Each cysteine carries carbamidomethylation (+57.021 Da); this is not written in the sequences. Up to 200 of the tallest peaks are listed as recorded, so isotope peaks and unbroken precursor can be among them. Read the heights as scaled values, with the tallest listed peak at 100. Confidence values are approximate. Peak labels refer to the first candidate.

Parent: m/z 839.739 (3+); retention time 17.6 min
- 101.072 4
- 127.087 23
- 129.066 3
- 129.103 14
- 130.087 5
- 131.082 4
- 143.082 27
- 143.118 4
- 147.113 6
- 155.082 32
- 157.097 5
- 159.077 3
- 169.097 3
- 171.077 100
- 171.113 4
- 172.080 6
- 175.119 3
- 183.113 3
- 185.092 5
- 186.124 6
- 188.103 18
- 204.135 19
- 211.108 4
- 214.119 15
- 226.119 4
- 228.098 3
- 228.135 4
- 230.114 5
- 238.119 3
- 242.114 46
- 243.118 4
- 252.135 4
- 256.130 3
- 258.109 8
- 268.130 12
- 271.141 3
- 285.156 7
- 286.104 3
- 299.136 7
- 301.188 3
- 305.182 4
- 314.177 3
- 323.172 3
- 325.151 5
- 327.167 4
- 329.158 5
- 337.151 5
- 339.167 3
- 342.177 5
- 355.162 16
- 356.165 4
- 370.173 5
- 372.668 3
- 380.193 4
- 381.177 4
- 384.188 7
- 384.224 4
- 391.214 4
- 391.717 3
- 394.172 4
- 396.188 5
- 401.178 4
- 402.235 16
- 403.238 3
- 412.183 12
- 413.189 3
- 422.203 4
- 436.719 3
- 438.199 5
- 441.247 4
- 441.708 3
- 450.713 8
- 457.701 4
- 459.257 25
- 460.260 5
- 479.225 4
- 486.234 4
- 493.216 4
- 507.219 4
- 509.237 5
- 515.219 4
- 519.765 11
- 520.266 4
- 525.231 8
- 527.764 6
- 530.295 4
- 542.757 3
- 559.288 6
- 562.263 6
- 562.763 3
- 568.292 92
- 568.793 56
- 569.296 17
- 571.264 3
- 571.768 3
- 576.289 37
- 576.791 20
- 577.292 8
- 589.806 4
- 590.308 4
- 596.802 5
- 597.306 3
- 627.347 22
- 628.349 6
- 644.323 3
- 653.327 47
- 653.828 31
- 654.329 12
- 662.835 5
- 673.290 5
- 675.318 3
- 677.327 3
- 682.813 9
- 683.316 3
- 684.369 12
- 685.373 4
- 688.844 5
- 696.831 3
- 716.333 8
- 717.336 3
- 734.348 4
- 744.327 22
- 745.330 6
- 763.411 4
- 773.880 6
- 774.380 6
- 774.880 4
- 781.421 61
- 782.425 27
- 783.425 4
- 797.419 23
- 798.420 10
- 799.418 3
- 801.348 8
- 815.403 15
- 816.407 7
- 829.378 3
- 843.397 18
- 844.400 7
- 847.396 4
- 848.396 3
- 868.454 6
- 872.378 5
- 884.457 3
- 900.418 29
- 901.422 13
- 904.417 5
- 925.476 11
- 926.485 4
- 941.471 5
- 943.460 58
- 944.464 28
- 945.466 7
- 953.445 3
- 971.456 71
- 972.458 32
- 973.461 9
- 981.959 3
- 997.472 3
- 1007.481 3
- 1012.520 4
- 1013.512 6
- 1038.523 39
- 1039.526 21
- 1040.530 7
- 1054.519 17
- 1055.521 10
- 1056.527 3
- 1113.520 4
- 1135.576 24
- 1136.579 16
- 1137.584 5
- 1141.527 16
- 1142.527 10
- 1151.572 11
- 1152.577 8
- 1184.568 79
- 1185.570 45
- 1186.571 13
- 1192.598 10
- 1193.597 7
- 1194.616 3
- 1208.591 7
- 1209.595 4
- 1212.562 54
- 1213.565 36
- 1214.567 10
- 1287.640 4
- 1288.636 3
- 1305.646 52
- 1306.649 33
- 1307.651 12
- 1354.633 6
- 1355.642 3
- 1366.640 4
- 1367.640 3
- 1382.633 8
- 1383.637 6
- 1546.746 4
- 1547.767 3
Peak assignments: 101.072 is int GA-CO; 127.087 is int GP-CO; 129.066 is int GA; 129.103 is y1-H2O; 130.087 is y1-NH3; 131.082 is int TG-CO; 143.082 is int P(ox)G-CO; 143.118 is int AV-CO; 147.113 is y1; 155.082 is int GP; 157.097 is int VG; 159.077 is int TG; 169.097 is int PA; 171.077 is int P(ox)G; 171.113 is int AV; 172.080 is int P(ox)G isotope; 183.113 is int PP(ox)-CO; 185.092 is int AP(ox); 186.124 is y2-H2O; 204.135 is y2; 211.108 is int PP(ox); 226.119 is int GPA; 228.135 is int GAV; 230.114 is int TGA; 238.119 is int GPT-H2O; 242.114 is int GAP(ox); 243.118 is int GAP(ox) isotope; 252.135 is int PGP; 256.130 is int GPT; 258.109 is int P(ox)GS; 268.130 is int P(ox)GP; 285.156 is int GAVG; 299.136 is int GAP(ox)G; 305.182 is y3; 314.177 is y7²⁺; 323.172 is int PGPA; 325.151 is int GPP(ox)G; 327.167 is int AGPT; 329.158 is b3; 337.151 is b7²⁺; 339.167 is int AP(ox)GP; 355.162 is int P(ox)GAP(ox); 356.165 is int P(ox)GAP(ox) isotope; 372.668 is b8²⁺; 380.193 is int PGPAG; 381.177 is int P(ox)GPP(ox); 384.224 is y4-H2O; 391.214 is y9²⁺; 391.717 is y9²⁺ isotope; 402.235 is y4; 403.238 is y4 isotope; 412.183 is int P(ox)GAP(ox)G; 413.189 is int P(ox)GAP(ox)G isotope; 422.203 is b9²⁺; 438.199 is int P(ox)GPP(ox)G; 441.247 is y5-H2O; 441.708 is b10-H2O²⁺; 450.713 is b10²⁺; 459.257 is y5; 460.260 is y5 isotope; 486.234 is b11²⁺; 509.237 is int P(ox)GAP(ox)GP; 515.219 is b5; 519.765 is y12²⁺; 520.266 is y12²⁺ isotope; 525.231 is int P(ox)GPP(ox)GS; 530.295 is y6; 542.757 is b12²⁺; 559.288 is y13-H2O²⁺; 562.263 is b13-H2O²⁺; 562.763 is b13-H2O²⁺ isotope; 568.292 is y13²⁺; 568.793 is y13²⁺ isotope; 569.296 is y13²⁺ 2nd isotope; 571.264 is b13²⁺; 571.768 is b13²⁺ isotope; 596.802 is y14²⁺; 597.306 is y14²⁺ isotope; 627.347 is y7; 628.349 is y7 isotope; 644.323 is y15-H2O²⁺; 653.327 is y15²⁺; 653.828 is y15²⁺ isotope; 654.329 is y15²⁺ 2nd isotope; 673.290 is b7; 682.813 is b16-H2O²⁺; 683.316 is b16-H2O²⁺ isotope; 684.369 is y8; 685.373 is y8 isotope; 688.844 is y16²⁺; 716.333 is a8; 717.336 is a8 isotope; 744.327 is b8; 745.330 is b8 isotope; 763.411 is y9-H2O; 773.880 is y18²⁺; 774.380 is y18²⁺ isotope; 774.880 is y18²⁺ 2nd isotope; 781.421 is y9; 782.425 is y9 isotope; 783.425 is y9 2nd isotope; 815.403 is a9; 816.407 is a9 isotope; 843.397 is b9; 844.400 is b9 isotope; 868.454 is y10; 900.418 is b10; 901.422 is b10 isotope; 925.476 is y11; 926.485 is y11 isotope; 943.460 is a11; 944.464 is a11 isotope; 945.466 is a11 2nd isotope; 953.445 is b11-H2O; 971.456 is b11; 972.458 is b11 isotope; 973.461 is b11 2nd isotope; 1038.523 is y12; 1039.526 is y12 isotope; 1040.530 is y12 2nd isotope; 1135.576 is y13; 1136.579 is y13 isotope; 1137.584 is y13 2nd isotope; 1141.527 is b13; 1142.527 is b13 isotope; 1184.568 is a14; 1185.570 is a14 isotope; 1186.571 is a14 2nd isotope; 1192.598 is y14; 1193.597 is y14 isotope; 1212.562 is b14; 1213.565 is b14 isotope; 1214.567 is b14 2nd isotope; 1287.640 is y15-H2O; 1288.636 is y15-H2O isotope; 1305.646 is y15; 1306.649 is y15 isotope; 1307.651 is y15 2nd isotope; 1354.633 is a16; 1355.642 is a16 isotope; 1382.633 is b16; 1383.637 is b16 isotope; 1546.746 is y18
Possible sequences:
* GDRGETGAVGAP(ox)GAP(ox)GPP(ox)GSPGPAGPTGK [likely, 75%]
Precursor neutral mass: 2516.195 Da

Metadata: The sample was taken from Homo sapiens. Sample details: material: articular cartilage; extract: deep zone. The digestion used trypsin. MS used: Q Exactive.